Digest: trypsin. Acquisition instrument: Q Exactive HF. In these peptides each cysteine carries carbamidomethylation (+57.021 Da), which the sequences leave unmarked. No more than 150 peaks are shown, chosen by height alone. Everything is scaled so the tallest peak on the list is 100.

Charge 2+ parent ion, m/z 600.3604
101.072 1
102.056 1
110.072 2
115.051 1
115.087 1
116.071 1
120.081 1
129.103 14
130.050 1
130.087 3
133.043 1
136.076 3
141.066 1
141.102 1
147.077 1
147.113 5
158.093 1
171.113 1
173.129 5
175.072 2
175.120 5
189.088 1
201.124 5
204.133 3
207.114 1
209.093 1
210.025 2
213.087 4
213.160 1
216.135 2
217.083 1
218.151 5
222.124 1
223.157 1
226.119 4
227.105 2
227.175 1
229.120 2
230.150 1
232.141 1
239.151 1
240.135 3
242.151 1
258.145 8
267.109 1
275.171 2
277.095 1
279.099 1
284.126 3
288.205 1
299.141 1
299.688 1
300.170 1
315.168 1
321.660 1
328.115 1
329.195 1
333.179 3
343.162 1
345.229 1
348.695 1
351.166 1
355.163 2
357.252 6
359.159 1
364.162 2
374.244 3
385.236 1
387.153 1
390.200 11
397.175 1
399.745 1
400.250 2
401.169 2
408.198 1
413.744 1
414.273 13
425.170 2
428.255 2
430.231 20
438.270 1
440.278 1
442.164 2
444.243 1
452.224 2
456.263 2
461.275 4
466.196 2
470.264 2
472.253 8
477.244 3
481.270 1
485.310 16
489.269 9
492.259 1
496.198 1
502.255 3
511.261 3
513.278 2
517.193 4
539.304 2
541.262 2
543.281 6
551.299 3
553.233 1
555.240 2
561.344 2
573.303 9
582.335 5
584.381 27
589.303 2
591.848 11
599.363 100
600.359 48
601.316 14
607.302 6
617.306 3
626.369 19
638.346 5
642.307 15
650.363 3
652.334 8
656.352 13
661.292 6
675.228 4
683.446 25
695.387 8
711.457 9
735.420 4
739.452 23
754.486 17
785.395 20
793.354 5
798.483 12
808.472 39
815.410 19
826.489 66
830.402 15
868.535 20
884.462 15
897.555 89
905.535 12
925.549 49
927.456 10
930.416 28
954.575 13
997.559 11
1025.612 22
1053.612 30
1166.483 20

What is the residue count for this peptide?
The peptide has 11 residues.

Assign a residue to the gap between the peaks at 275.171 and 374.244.
Taking the difference yields 99.073, in agreement with valine (V), residue mass 99.068.

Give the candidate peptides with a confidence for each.
LRGEGILSVQK
Reliability: secure
Alternatives: n/a

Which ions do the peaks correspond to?
Q immonium at 101.072; E immonium at 102.056; y_1-H2O at 129.103; y_1-NH3 at 130.087; y_1 at 147.113; y_2-NH3 at 258.145; y_2 at 275.171; int. SVQ at 315.168; y_3 at 374.244; b_8 2+ at 413.744; y_8-H2O 2+ at 428.255; y_4-NH3 at 444.243; b_4 at 456.263; y_4 at 461.275; b_5 at 513.278; parent-NH3 2+ at 591.848; parent 2+ at 600.359; b_6 at 626.369; a_7 at 711.457; b_7 at 739.452; a_8 at 798.483; b_8-H2O at 808.472; b_8 at 826.489; a_9 at 897.555; b_9 at 925.549; a_10 at 1025.612; b_10 at 1053.612
Apparently also in the isolation window: DSENAVVAGPLK, charge 2, m/z 600.32; its peaks: y_3 at 357.252; y_4 at 414.273; y_5 at 485.310; b_5 at 517.193; y_6 at 584.381; y_7 at 683.446; y_8 at 754.486; y_9 at 868.535